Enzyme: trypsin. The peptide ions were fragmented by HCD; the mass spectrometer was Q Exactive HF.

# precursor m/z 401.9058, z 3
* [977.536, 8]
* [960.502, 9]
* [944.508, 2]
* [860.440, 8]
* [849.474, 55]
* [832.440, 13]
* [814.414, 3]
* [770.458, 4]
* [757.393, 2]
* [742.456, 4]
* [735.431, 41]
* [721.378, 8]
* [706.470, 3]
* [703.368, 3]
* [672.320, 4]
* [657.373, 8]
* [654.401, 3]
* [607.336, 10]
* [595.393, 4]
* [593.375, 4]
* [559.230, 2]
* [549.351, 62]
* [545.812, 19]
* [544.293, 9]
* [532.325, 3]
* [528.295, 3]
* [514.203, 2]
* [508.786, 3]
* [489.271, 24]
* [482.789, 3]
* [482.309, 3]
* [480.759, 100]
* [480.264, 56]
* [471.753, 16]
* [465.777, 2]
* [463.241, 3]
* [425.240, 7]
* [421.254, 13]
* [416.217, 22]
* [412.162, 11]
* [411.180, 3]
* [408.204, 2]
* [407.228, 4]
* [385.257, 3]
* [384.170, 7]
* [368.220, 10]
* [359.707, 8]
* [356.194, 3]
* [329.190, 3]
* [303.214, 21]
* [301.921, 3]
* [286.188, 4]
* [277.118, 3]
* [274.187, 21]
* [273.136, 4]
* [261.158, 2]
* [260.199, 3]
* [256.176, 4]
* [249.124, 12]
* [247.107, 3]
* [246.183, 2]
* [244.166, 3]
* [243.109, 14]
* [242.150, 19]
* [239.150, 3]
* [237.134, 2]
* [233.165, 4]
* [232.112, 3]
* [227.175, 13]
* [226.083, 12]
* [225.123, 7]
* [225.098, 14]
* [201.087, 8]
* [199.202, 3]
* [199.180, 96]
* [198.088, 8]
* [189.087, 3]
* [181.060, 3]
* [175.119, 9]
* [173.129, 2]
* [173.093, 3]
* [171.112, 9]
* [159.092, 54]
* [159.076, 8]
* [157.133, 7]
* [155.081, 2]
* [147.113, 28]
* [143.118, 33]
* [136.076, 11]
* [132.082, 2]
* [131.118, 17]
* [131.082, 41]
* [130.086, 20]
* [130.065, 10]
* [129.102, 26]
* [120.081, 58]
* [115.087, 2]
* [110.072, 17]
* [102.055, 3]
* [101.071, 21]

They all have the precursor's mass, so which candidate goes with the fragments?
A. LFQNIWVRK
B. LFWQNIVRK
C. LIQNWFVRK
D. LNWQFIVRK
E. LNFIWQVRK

Chosen: C (LIQNWFVRK). Totals of matched b and y ions: 4 for A, 4 for B, 11 for C, 3 for D and 3 for E.

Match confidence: high, 99%
Peak assignments: 101.071 imm. Q, 120.081 imm. F, 129.102 y1-H2O, 130.086 y1-NH3, 147.113 y1, 159.092 imm. W, 199.180 a2, 227.175 b2, 242.150 internal IQ, 243.109 internal QN, 256.176 internal VR, 286.188 y2-NH3, 303.214 y2, 356.194 internal IQN, 359.707 y5-NH3++, 368.220 y5++, 385.257 y3-NH3, 425.240 y6++, 480.759 y7-NH3++, 489.271 y7++, 532.325 y4-NH3, 545.812 y8++, 549.351 y4, 735.431 y5, 832.440 y6-NH3, 849.474 y6, 960.502 y7-NH3, 977.536 y7